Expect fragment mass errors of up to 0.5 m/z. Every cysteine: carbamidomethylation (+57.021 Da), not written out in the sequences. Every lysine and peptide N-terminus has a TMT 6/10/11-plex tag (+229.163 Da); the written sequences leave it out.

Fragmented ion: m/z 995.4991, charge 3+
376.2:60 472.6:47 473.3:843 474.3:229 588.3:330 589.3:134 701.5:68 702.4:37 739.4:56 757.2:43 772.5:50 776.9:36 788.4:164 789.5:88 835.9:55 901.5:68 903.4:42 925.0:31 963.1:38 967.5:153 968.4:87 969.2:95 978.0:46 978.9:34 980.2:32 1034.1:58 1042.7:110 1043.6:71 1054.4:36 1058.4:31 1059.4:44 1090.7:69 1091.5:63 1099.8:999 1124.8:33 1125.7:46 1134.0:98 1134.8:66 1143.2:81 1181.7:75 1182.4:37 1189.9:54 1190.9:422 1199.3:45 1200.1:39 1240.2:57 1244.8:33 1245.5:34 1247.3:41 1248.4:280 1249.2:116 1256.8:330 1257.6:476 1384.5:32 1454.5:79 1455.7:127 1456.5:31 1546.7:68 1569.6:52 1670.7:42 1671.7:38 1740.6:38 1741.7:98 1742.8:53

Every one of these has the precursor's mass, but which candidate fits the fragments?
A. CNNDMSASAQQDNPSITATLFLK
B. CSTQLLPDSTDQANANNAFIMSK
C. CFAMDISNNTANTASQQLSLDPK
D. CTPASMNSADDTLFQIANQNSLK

C; CFAMDISNNTANTASQQLSLDPK. The number of matched b and y ions is 2 for A, 2 for B, 12 for C and 7 for D.

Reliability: firm
Identified fragments: 376.2 y1, 473.3 y2, 474.3 y2 M+1, 588.3 y3, 589.3 y3 M+1, 701.5 y4, 702.4 y4 M+1, 739.4 b4, 788.4 y5, 789.5 y5 M+1, 901.5 y6, 967.5 b6, 968.4 b6 M+1, 969.2 b16-H2O++, 1042.7 b17++, 1054.4 b7, 1134.0 b19-H2O++ or b19-NH3++, 1199.3 b20++, 1244.8 y9, 1256.8 b21++, 1454.5 b11, 1740.6 b14